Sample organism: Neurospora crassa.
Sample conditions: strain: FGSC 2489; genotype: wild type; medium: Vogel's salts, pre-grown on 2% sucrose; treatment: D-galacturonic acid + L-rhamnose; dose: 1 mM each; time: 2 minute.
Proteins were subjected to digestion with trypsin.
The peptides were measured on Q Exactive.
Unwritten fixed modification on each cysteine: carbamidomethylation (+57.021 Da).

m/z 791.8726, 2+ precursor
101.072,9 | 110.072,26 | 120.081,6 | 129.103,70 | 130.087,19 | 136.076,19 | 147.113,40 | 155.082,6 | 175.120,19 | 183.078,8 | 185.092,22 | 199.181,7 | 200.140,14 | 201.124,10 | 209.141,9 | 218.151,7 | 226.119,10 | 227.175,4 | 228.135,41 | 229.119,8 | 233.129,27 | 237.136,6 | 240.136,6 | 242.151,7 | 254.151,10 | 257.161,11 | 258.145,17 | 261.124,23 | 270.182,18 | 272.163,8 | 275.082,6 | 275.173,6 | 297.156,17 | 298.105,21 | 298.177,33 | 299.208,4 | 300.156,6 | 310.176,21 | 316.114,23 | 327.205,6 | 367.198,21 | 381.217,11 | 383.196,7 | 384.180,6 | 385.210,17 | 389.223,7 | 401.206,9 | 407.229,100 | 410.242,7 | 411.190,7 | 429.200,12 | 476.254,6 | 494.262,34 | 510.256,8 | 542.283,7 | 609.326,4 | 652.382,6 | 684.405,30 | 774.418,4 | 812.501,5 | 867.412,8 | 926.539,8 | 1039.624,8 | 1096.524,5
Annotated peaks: 147.113 y(1)+, 218.151 y(2)+, 381.217 y(3)+, 510.256 y(4)+, 609.326 y(5)+, 867.412 y(7)+, 1096.524 y(10)+, 228.135 b(3)+, 327.205 b(4)+, 129.103 y(1)-H2O+, 130.087 y(1)-NH3+, 201.124 y(2)-NH3+, 200.140 a(3)+, 299.208 a(4)+, 136.076 imm. Y
Top candidate: GGIVCGTAEEVEYAK (99%)
Modified residues: only the fixed ones; Formula: C67H107N17O25S; Calculated monoisotopic mass: 1581.7345 Da; Error: -2.4 ppm; Matched intensity: 28%; Bond coverage: 9 of 14; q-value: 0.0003; Protein match: fructose-bisphosphatase (NCU04483, Q7RYC4); Position in protein: 339-353; Protein's organism: Neurospora crassa; Precursor neutral mass: 1581.731 Da